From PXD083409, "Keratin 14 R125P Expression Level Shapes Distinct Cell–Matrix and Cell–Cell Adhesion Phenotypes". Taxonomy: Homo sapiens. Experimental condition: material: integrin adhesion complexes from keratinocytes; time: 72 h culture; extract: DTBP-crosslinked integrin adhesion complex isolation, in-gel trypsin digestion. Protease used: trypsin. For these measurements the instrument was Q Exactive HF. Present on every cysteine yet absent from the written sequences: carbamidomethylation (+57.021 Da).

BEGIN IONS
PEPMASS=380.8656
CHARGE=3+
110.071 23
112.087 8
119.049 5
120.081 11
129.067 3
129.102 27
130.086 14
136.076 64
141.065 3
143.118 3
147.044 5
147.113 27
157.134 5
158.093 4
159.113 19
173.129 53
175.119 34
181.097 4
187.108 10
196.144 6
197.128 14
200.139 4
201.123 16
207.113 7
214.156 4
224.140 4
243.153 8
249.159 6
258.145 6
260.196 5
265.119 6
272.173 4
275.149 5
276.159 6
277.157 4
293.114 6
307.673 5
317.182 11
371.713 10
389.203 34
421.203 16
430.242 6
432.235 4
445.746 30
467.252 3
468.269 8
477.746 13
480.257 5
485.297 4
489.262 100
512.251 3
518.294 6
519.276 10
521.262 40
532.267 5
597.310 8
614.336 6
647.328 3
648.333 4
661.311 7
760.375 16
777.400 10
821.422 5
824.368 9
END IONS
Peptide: VSIYEAM(+15.99)RR
Chance of being right: 99%
Lower-ranked matches: n/a
Formula: C48H81N15O15S; Monoisotopic mass: 1139.5757 Da; Error: -0.7 ppm; Backbone bonds with an ion: 5 of 8; Neutral mass: 1139.575 Da
Assignments: 112.087 is imm. R-NH3; 136.076 is imm. Y; 158.093 is y1-NH3; 159.113 is a2; 175.119 is y1; 187.108 is b2; 243.153 is y4-CH4SO(2+); 275.149 is y4(2+); 389.203 is y6-CH4SO(2+); 421.203 is y6(2+); 445.746 is y7-CH4SO(2+); 477.746 is y7(2+); 485.297 is y4-CH4SO; 489.262 is y8-CH4SO(2+); 512.251 is y8-H2O(2+); 521.262 is y8(2+); 532.267 is y4-NH3; 614.336 is y5-CH4SO; 661.311 is y5-NH3; 777.400 is y6-CH4SO; 824.368 is y6-NH3